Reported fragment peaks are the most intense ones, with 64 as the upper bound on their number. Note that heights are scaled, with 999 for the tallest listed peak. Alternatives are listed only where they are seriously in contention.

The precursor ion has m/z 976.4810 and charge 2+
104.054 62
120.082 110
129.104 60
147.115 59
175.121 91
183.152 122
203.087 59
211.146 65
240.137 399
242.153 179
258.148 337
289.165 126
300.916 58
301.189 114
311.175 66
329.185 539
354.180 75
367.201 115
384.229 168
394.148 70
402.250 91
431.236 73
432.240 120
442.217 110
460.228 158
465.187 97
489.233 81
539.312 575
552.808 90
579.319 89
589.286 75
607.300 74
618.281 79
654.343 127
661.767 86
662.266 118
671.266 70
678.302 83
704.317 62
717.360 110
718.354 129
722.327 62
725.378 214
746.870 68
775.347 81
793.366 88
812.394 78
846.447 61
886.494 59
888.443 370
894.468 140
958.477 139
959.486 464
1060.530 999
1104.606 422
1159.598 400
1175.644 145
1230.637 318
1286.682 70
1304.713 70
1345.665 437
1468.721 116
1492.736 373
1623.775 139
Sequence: GSLAMFDAVTAYADHLNR [0.99]
PTMs: none; Formula: C85H130N24O27S; Mass error: +11.1 ppm; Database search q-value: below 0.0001; Taxon: Leuconostoc gasicomitatum; Measured neutral mass: 1950.947 Da; Residues whose order the peaks leave open: G1-L3
Annotation:
104.054 62 Imm-M
120.082 110 Imm-F
129.104 60 unassigned
147.115 59 unassigned
175.121 91 y(1)+
183.152 122 unassigned
203.087 59 internal AM
211.146 65 unassigned
240.137 399 b(3)-H2O+
242.153 179 unassigned
258.148 337 b(3)+
289.165 126 y(2)+
300.916 58 unassigned
301.189 114 a(4)+
311.175 66 b(4)-H2O+
329.185 539 b(4)+
354.180 75 unassigned
367.201 115 unassigned
384.229 168 unassigned
394.148 70 internal MFD
402.250 91 y(3)+
431.236 73 unassigned
432.240 120 unassigned
442.217 110 b(5)-H2O+
460.228 158 b(5)+
465.187 97 internal AMFD
489.233 81 unassigned
539.312 575 y(4)+
552.808 90 unassigned
579.319 89 unassigned
589.286 75 b(6)-H2O+
607.300 74 b(6)+
618.281 79 unassigned
654.343 127 y(5)+
661.767 86 unassigned
662.266 118 unassigned
671.266 70 unassigned
678.302 83 unassigned
704.317 62 b(7)-H2O+
717.360 110 unassigned
718.354 129 unassigned
722.327 62 b(7)+
725.378 214 y(6)+
746.870 68 y(13)++
775.347 81 b(8)-H2O+
793.366 88 b(8)+
812.394 78 y(14)++
846.447 61 unassigned
886.494 59 unassigned
888.443 370 y(7)+
894.468 140 unassigned
958.477 139 unassigned
959.486 464 y(8)+
1060.530 999 y(9)+
1104.606 422 unassigned
1159.598 400 y(10)+
1175.644 145 unassigned
1230.637 318 y(11)+
1286.682 70 unassigned
1304.713 70 unassigned
1345.665 437 y(12)+
1468.721 116 unassigned
1492.736 373 y(13)+
1623.775 139 y(14)+

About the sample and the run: Conditions of this sample: material: bacterial cells; medium: meat simulation medium; time: exponential growth phase. Digestion protease: trypsin. MS2 spectra: HCD, acquired on Q Exactive HF-X.